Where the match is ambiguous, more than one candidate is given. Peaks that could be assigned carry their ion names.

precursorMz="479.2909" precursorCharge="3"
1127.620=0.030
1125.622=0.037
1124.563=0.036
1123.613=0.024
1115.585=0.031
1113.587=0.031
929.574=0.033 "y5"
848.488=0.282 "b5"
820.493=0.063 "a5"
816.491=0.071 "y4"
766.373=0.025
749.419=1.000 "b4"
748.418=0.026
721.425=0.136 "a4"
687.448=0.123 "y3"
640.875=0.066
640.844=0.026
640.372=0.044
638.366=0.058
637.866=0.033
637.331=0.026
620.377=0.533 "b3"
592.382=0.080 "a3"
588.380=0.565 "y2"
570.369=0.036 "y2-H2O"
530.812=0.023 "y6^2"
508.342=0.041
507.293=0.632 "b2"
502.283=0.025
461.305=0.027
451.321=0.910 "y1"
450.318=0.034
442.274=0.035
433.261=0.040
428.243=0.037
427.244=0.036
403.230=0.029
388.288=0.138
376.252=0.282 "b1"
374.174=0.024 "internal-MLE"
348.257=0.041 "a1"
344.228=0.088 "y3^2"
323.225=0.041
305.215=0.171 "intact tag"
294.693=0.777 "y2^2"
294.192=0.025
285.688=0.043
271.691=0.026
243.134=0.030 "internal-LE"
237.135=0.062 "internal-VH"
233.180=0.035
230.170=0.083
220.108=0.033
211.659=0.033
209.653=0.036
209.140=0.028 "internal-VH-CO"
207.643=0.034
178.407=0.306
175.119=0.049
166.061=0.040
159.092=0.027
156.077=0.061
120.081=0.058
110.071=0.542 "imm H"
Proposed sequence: [+304.2071]-AMLEVHK[+304.2071], probability 99%
PTMs: a TMTpro tag on the N-terminus and a TMTpro tag on K7 | Formula: C52[13C]14H112N12[15N]4O16S | Calculated monoisotopic mass: 1434.8514 Da | Explained intensity: 78% | Source protein: Kinesin-like protein KIF11 (KIF11, P52732) | Neutral mass: 1434.851 Da

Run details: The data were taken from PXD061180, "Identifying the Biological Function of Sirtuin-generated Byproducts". Derived from Homo sapiens. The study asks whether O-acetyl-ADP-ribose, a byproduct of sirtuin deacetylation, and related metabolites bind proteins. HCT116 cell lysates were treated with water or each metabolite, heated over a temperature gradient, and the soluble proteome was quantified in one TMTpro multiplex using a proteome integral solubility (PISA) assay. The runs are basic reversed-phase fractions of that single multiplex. The sample: strain: HCT116; material: cell lysate; extract: soluble fraction after 48-58 °C heat gradient; multiplexed treatments: water control, O-acetyl-ADP-ribose, ADP-ribose, nicotinamide, NAD, AMP (1 mM each). Peptides were generated by digestion with trypsin. The fragmentation method was HCD, and the measurements were made on Orbitrap Fusion Lumos.